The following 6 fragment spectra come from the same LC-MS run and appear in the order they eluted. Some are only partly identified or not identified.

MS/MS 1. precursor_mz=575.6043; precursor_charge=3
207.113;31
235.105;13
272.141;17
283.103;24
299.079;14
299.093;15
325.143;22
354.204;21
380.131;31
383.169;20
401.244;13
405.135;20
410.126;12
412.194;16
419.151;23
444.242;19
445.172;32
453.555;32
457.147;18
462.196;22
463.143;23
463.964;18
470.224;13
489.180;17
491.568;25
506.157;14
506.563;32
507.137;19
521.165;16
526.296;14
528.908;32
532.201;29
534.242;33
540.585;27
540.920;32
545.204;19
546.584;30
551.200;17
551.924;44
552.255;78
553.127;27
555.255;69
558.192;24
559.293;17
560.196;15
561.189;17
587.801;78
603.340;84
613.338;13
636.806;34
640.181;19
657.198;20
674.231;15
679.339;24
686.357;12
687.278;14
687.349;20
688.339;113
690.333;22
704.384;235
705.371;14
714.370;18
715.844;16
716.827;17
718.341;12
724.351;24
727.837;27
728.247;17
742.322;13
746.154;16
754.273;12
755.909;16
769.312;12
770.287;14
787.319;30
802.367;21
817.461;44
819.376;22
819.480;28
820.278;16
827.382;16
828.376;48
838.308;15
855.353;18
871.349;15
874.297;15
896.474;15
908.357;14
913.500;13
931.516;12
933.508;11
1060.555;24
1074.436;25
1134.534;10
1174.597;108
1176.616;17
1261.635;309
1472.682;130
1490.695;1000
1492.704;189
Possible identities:
1) AYN(+0.98)NSGGENITWNRK	probable, 95%
Identified fragments: 207.113 (a2); 235.105 (b2); 551.200 (b5); 551.924 (y14^3); 552.255 (y14^3+i); 559.293 (y9^2); 587.801 (y10^2); 603.340 (y4); 679.339 (y12-H2O^2); 687.349 (y5-NH3); 688.339 (y12^2); 704.384 (y5); 817.461 (y6); 827.382 (y14^2); 913.500 (y7-H2O); 931.516 (y7); 1060.555 (y8); 1174.597 (y10); 1261.635 (y11); 1472.682 (y13-H2O); 1490.695 (y13)

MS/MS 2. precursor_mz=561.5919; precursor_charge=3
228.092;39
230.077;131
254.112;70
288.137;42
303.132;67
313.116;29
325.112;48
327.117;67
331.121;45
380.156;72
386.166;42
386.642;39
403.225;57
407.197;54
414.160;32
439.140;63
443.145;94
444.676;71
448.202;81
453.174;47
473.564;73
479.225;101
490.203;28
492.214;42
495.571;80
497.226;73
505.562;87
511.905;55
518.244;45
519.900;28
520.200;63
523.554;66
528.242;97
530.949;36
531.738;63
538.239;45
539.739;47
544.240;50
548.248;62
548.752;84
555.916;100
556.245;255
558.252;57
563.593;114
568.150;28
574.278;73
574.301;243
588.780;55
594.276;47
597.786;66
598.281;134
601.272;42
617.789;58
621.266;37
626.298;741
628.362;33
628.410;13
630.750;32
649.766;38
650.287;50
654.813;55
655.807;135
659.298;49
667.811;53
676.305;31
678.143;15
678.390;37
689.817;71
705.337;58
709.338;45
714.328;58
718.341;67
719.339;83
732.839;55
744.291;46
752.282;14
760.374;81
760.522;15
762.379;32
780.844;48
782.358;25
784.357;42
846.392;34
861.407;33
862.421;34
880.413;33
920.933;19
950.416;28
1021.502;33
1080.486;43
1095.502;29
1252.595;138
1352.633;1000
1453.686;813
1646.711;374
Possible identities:
1) DNTTGVD(-18.01)HTWNGVER	possible, 55%
2) DNTTGVDHT(-18.01)WNGVER	unlikely, 30%
Identified fragments, assuming the first: 230.077 (b2); 254.112 (internal GVD(-18.01)); 288.137 (internal TW); 303.132 (a3); 313.116 (b3-H2O); 331.121 (b3); 403.225 (y3); 414.160 (b4-H2O); 539.739 (y9-NH3^2); 548.248 (y9^2); 548.752 (y9^2+i); 555.916 (p-NH3^3); 574.301 (y5); 588.780 (y10-H2O^2); 597.786 (y10^2); 617.789 (y11-NH3^2); 626.298 (y11^2); 667.811 (y12-H2O^2); 718.341 (y13-H2O^2); 760.374 (y6); 784.357 (y14^2); 861.407 (y7); 1095.502 (y9); 1352.633 (y12); 1453.686 (y13)

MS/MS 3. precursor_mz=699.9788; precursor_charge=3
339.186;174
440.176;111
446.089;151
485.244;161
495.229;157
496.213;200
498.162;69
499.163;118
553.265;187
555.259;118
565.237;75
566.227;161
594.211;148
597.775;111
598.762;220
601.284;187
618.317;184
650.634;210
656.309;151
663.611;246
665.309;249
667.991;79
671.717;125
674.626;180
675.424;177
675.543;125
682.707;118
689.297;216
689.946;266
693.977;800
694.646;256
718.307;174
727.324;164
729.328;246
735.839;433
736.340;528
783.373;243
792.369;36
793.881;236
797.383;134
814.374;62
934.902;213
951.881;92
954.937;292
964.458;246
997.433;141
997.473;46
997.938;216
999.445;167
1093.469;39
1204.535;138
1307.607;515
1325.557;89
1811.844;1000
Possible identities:
1) DGNNNLYIN(+0.98)HQFNYENK	possible, 60%
2) DGNNNLYINHQ(+0.98)FNYENK	unlikely, 25%
Identified fragments, assuming the first: 498.162 (b5-NH3); 553.265 (y4); 693.977 (p-H2O^3); 727.324 (y11-NH3^2); 735.839 (y11^2); 736.340 (y11^2+i); 783.373 (y12-H2O^2); 814.374 (y6); 954.937 (y15-NH3^2); 1307.607 (y10); 1811.844 (y14)

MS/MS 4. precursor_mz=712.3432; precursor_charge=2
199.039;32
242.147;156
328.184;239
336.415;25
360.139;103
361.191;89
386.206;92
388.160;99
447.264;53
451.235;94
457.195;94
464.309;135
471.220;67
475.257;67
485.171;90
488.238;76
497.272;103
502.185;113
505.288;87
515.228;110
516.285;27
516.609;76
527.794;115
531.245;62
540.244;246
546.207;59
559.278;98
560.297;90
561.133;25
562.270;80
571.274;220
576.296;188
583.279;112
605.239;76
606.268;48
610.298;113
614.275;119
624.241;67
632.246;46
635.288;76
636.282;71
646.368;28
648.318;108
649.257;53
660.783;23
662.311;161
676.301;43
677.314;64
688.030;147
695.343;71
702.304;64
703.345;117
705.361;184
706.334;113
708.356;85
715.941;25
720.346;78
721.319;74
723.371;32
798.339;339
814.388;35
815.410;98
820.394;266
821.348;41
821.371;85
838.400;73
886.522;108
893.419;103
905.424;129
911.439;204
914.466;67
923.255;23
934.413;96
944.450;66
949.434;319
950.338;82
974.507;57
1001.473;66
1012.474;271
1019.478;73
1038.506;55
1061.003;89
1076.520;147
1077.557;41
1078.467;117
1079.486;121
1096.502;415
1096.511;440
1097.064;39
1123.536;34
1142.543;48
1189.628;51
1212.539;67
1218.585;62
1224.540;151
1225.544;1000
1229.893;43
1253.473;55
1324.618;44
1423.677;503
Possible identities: unknown

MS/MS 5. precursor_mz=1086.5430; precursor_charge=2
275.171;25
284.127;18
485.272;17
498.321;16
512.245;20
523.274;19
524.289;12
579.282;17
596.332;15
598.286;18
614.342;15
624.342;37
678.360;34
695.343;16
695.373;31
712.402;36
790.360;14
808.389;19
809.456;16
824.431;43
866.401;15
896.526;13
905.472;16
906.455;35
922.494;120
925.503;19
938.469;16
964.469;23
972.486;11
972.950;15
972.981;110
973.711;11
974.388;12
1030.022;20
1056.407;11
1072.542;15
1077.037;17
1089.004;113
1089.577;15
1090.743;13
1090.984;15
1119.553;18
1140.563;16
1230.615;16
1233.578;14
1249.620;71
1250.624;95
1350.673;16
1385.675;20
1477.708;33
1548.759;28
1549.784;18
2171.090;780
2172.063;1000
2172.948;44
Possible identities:
1) NLPGEIAQ(+0.98)VPVDEQETYLR	probable, 85%
Identified fragments: 624.342 (b6); 678.360 (b7-NH3); 695.373 (b7); 824.431 (b8); 905.472 (b9-H2O); 906.455 (b9-NH3); 938.469 (y7); 964.469 (y17-NH3^2); 972.981 (y17^2); 1249.620 (y10); 1250.624 (y10+i); 1477.708 (y12); 1548.759 (y13)

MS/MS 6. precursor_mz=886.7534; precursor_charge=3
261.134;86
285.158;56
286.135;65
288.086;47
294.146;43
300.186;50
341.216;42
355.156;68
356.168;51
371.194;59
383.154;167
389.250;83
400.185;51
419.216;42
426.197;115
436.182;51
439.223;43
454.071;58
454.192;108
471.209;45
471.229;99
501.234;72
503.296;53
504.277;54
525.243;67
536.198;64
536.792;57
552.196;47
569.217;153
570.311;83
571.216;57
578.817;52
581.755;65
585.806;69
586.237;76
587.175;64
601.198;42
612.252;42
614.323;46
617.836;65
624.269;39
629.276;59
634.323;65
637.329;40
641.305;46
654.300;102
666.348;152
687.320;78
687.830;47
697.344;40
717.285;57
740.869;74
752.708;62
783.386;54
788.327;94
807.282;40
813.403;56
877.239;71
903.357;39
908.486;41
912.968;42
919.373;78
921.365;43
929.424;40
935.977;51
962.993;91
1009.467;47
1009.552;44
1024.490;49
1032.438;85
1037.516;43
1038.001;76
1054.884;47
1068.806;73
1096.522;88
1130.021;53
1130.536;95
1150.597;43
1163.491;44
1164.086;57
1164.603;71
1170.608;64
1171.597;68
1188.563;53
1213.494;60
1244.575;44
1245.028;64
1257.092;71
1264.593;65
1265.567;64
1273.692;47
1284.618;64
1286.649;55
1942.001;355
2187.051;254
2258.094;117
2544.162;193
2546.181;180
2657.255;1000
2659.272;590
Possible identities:
1) LGDNADMAMIELVDFNELYNGGKK at M+1	unlikely, 30%
2) LGDNADMAMIELVDFN(+0.98)ELYNGGKK	unlikely, 30%
Identified fragments, assuming the first: 286.135 (b3); 383.154 (b4-NH3); 389.250 (y4); 400.185 (b4); 454.192 (b5-NH3); 471.229 (b5); 503.296 (y5); 569.217 (b6-NH3); 586.237 (b6); 666.348 (y6); 717.285 (b7); 788.327 (b8); 813.403 (y14^2); 908.486 (y8); 919.373 (b9); 1032.438 (b10); 1284.618 (y11); 2187.051 (y19); 2258.094 (y20); 2544.162 (y23); 2657.255 (p)

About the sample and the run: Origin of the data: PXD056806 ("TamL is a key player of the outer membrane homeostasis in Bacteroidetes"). Taxon: Flavobacterium johnsoniae. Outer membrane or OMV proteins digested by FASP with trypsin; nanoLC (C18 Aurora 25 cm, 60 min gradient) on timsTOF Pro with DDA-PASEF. Sample conditions: medium: CYE medium. For digestion, trypsin was used. Instrument for these spectra: timsTOF Pro.